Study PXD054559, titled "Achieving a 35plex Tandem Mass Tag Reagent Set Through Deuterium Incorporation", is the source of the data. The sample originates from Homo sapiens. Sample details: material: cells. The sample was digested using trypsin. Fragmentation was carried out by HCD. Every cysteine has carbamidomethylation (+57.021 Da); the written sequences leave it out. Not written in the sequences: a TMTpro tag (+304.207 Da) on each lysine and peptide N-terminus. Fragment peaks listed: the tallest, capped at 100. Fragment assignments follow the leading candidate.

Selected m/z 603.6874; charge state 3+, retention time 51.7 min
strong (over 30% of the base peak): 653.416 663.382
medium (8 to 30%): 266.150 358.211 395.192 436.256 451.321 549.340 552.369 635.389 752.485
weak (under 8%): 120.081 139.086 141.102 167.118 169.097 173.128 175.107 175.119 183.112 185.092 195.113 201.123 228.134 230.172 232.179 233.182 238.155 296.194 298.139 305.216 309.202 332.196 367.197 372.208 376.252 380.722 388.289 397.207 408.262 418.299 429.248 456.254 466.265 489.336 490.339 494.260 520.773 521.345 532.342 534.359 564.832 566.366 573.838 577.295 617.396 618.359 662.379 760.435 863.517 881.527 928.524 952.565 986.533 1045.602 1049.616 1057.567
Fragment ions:
y1 451.321
y2 552.369
y3 653.416
y4 752.485
y5 881.527
y6 952.565
y7 1049.616
y8(2+) 573.838
b1 436.256
b2 549.340
b3 663.382
b4 760.435
b6 928.524
b7 1057.567
y2-H2O 534.359
y5-H2O 863.517
y8-H2O(2+) 564.832
a1 408.262
a2 521.345
a3 635.389
int(PA-CO) 141.102
int(PP-CO) 167.118
int(PA) 169.097
int(VT-CO) 173.128
int(VT-H2O) 183.112
int(PP) 195.113
int(VT) 201.123
int(LN) 228.134
int(PPA) 266.150
int(PAE) 298.139
int(PPAE) 395.192
int(PAEV) 397.207
int(PPAEV) 494.260
tag ion 305.216
Suggested sequence: MLNPPAEVTTK
Certainty: confident
Modifications: only the fixed ones | Intensity explained: 81% | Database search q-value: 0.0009 | Protein: X-ray repair cross-complementing protein 5 (XRCC5, P13010) | Protein's organism: Homo sapiens | Neutral mass: 1808.040 Da | Cleavage: one end was not made by the enzyme